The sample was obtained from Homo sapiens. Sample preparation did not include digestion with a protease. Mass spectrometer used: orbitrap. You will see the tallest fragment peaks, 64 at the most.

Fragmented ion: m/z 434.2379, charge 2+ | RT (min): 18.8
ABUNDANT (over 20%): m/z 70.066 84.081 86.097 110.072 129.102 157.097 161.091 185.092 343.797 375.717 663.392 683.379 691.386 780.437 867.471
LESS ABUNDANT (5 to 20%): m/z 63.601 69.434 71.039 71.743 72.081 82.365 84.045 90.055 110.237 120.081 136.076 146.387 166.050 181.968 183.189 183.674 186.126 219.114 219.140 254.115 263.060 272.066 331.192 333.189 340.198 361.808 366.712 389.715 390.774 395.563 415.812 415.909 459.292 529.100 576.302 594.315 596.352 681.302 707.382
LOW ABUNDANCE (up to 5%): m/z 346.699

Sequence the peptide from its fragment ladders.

The precursor's neutral mass is 866.461 Da, given m/z 434.2379 and charge 2+.

y series, reading in from the C-terminus, initial value water plus a proton (19.018):
y1 90.055: +71.037 = A
y2 161.091: +71.036 = A
y4 331.192: +170.101 = perhaps A + V, or G + L/I (order unknown)
y5 459.292: +128.100 = K
y6 596.352: +137.060 = H
y7 683.379: +87.027 = S
y8 780.437: +97.058 = P
Interval from the last y ion to the full peptide (MH+): 87.03 = S

b series, reading in from the N-terminus, initial value a proton (1.007):
b2 185.092: +184.085 = perhaps P + S (order unknown)
b? 707.382: +522.290 = a gap, not read here
MH+ minus water minus the last b ion: 142.08 = a mass that would fit A + A

That gives SPSHK{170.101}AA; these steps do not settle the rest.

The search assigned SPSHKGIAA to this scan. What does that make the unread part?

170.101 = GI (calculated 170.106)
Whole peptide: calculated 866.461 Da, measured 866.461.

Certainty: 0.99
Peak identities:
| m/z | ion |
|---|---|
| 780.437 | y8 |
| 867.471 | precursor |
| 70.066 | Imm-P |
| 84.081 | Imm-K-NH3 |
| 161.091 | y2 |
| 110.072 | Imm-H |
| 157.097 | a2 |
| 86.097 | Imm-L/I |
| 683.379 | y7 |
| 185.092 | b2 |
| 389.715 | b8(2+) |
| 707.382 | b7 |
| 596.352 | y6 |
| 90.055 | y1 |
| 459.292 | y5 |
| 254.115 | b3-H2O |
| 333.189 | y7-H2O(2+) |
| 331.192 | y4 |